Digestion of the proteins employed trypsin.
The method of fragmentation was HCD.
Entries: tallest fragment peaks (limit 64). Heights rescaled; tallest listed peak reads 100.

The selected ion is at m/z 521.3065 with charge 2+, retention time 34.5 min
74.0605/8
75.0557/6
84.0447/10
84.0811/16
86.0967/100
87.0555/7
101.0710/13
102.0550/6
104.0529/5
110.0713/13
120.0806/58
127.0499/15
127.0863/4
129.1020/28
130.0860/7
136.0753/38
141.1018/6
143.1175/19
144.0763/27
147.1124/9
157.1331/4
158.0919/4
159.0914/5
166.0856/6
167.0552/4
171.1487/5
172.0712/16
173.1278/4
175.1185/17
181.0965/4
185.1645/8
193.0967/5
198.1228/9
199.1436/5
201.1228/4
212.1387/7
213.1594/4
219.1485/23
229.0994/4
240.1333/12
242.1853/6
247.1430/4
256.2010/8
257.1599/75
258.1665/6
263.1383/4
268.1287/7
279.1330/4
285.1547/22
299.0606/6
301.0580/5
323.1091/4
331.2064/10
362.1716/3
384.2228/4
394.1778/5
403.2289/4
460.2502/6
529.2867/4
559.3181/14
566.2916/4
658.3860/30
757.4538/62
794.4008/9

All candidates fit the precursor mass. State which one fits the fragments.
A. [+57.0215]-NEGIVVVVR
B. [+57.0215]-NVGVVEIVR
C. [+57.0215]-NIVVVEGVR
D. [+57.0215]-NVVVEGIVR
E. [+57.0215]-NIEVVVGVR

Best fit: C

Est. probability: 85%
Peak labels: y1 175.1185; y3 331.2064; y4 460.2502; y5 559.3181; y6 658.3860; y7 757.4538; b1 172.0712; b2 285.1547; b3 384.2228; y1-NH3 158.0919; b2-NH3 268.1287; a1 144.0763; a2 257.1599; int. VV-CO 171.1487; int. IV-CO 185.1645; int. VV 199.1436; int. IV 213.1594; imm E-H2O 84.0447; imm L/I 86.0967; imm N 87.0555; imm E 102.0550